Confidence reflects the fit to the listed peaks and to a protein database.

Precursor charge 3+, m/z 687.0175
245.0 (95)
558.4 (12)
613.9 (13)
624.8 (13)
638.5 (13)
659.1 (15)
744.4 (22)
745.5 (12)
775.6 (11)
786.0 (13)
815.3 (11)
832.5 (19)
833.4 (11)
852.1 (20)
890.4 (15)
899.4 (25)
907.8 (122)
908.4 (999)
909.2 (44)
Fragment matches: 245.0 (y2 +PE), 744.4 (y6), 908.4 (b17 2+), 745.5 (y6 13C)
Candidates, best first:
1. NMAKATSQPITTAEKEIPE (confidence 60%)

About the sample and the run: The sample analysed here came from Schizosaccharomyces pombe OY26. Conditions of this sample: strain: oy26; material: whole cell lysate; extract: in-gel digest with GluC. The protease here was Glu-C. The instrument in this experiment was LTQ Orbitrap Elite; ions were fragmented by CID. The fragment scans are low resolution (about ±0.5 m/z).